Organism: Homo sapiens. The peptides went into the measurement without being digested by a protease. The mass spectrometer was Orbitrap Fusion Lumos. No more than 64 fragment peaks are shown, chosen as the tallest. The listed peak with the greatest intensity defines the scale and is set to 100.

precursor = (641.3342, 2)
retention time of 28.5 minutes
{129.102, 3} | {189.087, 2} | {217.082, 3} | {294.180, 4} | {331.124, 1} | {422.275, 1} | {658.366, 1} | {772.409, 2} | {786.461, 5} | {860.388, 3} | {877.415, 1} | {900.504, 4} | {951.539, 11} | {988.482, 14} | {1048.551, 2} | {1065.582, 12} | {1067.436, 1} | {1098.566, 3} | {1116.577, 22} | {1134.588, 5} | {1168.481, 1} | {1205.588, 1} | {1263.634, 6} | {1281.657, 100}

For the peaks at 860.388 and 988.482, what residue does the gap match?
A gap of 128.094 fits lysine (K), residue mass 128.095.

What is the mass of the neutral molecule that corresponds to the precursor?
The calculation (m/z − 1.00728) × 2 returns 1280.654 Da.

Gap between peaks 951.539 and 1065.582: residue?
The gap amounts to 114.043; the matching residue is asparagine (N) at residue mass 114.043.

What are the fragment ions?
precursor: 1281.657
b9: 1116.577
b8: 988.482
y8: 1065.582
y7: 951.539
PFREKK internal: 786.461
y2: 294.180
b2: 217.082
b9-H2O: 1098.566
b7: 860.388
y8-NH3: 1048.551
a2: 189.087
y3: 422.275
b3: 331.124
PFREK internal: 658.366

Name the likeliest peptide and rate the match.
SENPFREKKF - 0.99

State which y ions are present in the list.
y2, y3, y7 and y8.

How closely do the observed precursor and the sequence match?
Computed m/z 641.3329, giving +2.0 ppm error.